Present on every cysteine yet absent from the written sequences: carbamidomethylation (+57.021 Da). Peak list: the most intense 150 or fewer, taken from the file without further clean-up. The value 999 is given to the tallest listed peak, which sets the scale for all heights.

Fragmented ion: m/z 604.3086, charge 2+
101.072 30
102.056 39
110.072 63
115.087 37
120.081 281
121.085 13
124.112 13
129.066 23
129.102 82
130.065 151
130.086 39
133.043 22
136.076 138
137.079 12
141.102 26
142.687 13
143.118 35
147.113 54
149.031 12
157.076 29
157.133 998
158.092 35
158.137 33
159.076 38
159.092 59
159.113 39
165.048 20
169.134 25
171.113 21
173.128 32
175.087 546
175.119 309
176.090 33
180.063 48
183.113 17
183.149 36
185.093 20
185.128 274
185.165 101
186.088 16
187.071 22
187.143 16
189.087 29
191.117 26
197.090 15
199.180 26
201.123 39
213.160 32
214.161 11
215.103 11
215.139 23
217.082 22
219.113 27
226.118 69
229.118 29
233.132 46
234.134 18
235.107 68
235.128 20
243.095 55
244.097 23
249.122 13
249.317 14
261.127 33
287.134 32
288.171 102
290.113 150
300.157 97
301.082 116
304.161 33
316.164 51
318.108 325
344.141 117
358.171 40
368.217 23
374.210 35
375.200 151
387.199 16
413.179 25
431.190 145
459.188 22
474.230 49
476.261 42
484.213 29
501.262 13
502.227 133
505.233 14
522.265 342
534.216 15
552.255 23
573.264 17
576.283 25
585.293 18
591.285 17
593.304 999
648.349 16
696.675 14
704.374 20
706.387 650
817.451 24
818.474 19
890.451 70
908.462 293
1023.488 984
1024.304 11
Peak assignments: y5 593.304; a2 157.133; y8 1023.488; y6 706.387; y4 522.265; internal DW[Oxidation] 318.108; y1 175.119; y7 908.462; immonium F 120.081; b2 185.128; y3 375.200; internal DW[Oxidation]-CO 290.113; internal IDW[Oxidation] 431.190; b4 502.227; internal W[Oxidation]L-CO 288.171; b3 300.157; y7-H2O 890.451; immonium W 159.092; internal W[Oxidation]L 316.164; a4 474.230; y3-NH3 358.171; internal ID-CO 201.123; immonium E 102.056; y1-NH3 158.092; a2+i 158.137; y2 304.161; y2-NH3 287.134; b4-H2O 484.213; internal ID 229.118; internal AF 219.113; internal AF-CO 191.117; y5-NH3 576.283; immonium F+i 121.085
What it could be: {"AIDW[Oxidation]LAFAER": "90%"}
Chemical formula: C56H82N14O16; Mass error: -0.6 ppm; Matched intensity: 70%; Cleavages seen: 8 of 9; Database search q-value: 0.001; Source protein: ATP synthase subunit d, mitochondrial (atp5pd, Q6PC77); Precursor neutral mass: 1206.603 Da; Stretches of unproven order: A1-I2

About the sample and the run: The origin of the sample is Danio rerio. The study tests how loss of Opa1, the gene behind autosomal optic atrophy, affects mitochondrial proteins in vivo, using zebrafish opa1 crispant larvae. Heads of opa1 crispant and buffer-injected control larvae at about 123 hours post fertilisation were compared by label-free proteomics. Conditions of this sample: material: larval heads. The protease here was trypsin. Instrument = Q Exactive. The software merged each recognised isotope cluster into one peak at charge 1.